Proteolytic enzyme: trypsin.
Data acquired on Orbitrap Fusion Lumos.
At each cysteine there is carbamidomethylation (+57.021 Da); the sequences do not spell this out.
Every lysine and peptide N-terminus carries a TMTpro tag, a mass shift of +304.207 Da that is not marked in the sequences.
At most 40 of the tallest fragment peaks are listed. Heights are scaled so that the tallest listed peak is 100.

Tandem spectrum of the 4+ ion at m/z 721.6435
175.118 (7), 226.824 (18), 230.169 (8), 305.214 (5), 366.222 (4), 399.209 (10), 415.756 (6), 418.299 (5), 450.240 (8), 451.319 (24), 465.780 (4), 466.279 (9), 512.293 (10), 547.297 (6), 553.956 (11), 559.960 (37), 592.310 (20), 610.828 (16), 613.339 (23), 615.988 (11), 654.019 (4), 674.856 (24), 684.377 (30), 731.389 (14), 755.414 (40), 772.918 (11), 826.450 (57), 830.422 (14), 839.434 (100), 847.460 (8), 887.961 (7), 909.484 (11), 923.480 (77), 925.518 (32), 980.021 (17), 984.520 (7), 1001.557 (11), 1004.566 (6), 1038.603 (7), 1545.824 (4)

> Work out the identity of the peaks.
  175.12 y1
  399.21 y3
  512.29 y4
  613.34 y5
  684.38 y6
  755.41 y7
  826.45 y8
  925.52 y9
  1038.60 y10
  847.46 b4
  984.52 b5
  610.83 b7++
  674.86 b8++
  450.24 b8+++
  839.43 b11++
  559.96 b11+++
  887.96 b12++
  592.31 b12+++
  923.48 b13++
  615.99 b13+++
  980.02 b14++
  772.92 b10-H2O++
  830.42 b11-H2O++
  305.21 tag ion

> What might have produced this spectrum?
YELHHHVQITDPAIVAAATLSHR
Certainty: 0.99
Other contenders: none in contention

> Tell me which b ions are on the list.
b4, b5, b7, b8, b11, b12, b13 and b14.

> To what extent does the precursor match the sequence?
theoretical_mz=721.6442; error=-0.9 ppm.